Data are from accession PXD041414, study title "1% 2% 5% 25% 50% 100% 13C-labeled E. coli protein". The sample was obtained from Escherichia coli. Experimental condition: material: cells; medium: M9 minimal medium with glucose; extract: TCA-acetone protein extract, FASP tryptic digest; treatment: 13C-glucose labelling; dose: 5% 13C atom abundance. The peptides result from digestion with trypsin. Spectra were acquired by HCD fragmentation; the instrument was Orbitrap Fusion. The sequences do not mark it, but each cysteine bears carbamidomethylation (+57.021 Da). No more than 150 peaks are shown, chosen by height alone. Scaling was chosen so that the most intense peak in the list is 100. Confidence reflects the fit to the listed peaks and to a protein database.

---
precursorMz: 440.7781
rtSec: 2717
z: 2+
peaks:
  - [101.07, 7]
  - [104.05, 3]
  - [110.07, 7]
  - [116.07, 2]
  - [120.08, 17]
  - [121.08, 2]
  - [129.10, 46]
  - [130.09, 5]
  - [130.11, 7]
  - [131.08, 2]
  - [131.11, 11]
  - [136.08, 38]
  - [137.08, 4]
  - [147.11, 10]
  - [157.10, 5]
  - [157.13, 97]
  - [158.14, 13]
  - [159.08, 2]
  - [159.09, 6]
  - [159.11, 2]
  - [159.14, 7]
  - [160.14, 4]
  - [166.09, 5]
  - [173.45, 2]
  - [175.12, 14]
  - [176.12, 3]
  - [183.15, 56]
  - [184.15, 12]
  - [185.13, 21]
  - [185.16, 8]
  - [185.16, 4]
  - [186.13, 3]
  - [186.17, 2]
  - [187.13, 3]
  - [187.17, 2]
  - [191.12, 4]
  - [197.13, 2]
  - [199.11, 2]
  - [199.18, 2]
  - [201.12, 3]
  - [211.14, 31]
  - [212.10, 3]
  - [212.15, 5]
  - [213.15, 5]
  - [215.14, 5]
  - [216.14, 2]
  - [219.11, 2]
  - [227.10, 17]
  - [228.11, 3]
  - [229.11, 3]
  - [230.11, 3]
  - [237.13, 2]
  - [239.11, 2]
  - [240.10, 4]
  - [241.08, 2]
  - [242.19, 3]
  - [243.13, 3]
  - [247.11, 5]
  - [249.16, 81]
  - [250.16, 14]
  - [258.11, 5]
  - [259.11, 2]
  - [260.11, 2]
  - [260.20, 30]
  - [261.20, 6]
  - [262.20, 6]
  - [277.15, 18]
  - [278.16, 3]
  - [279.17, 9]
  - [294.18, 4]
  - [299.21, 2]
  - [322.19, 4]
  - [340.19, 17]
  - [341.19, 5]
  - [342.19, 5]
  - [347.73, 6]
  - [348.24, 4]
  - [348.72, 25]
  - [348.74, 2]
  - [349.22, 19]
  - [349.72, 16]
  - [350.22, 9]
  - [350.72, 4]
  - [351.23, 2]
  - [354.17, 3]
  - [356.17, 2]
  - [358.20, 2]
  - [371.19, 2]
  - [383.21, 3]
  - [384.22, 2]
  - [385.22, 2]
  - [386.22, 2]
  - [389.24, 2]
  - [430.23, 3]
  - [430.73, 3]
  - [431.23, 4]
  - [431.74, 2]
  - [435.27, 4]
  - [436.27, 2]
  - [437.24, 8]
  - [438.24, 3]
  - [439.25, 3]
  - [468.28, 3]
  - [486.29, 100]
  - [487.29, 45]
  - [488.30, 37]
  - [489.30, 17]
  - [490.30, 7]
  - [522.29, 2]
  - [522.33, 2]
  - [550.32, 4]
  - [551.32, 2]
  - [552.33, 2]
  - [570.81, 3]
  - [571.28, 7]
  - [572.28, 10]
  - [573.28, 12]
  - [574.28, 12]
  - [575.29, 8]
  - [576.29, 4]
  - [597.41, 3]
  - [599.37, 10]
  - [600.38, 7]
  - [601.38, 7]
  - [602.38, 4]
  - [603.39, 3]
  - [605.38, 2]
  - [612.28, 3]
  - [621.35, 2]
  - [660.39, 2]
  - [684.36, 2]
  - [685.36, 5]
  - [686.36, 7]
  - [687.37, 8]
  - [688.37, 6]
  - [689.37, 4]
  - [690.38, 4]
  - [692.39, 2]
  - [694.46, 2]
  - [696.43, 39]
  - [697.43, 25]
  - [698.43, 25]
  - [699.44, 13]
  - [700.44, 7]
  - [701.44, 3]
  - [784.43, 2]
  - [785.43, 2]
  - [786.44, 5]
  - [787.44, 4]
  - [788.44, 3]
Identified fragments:
| m/z | ion |
|---|---|
| 486.29 | y4 |
| 157.13 | a2 |
| 129.10 | y1-18 |
| 487.29 | y4 isotope |
| 696.43 | y6 |
| 260.20 | y2 |
| 697.43 | y6 isotope |
| 348.72 | y6^2 |
| 185.13 | b2 |
| 349.22 | y6^2 isotope |
| 340.19 | int LPE |
| 349.72 | y6^2 2nd isotope |
| 158.14 | a2 isotope |
| 147.11 | y1 |
| 599.37 | y5 |
| 350.22 | y6^2 3rd isotope |
| 437.24 | int PLPE |
| 130.11 | y1-18 isotope |
| 600.38 | y5 isotope |
| 261.20 | y2 isotope |
| 341.19 | int LPE isotope |
| 130.09 | y1-17 |
| 550.32 | int PLPEL |
| 242.19 | y2-18 |
| 438.24 | int PLPE isotope |
| 468.28 | y4-18 |
| 186.13 | b2 isotope |
| 551.32 | int PLPEL isotope |
| 389.24 | y3 |
Assignment: ALPLPELK
P(correct): 99%
Error: -1.5 ppm
Bonds covered: 6 of 7
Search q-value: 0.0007
Protein match: Enterobactin synthase component F (entF, Q8XBV9)
Position in protein: 957-964
Protein's organism: Escherichia coli
Order taken from the database: A1-L2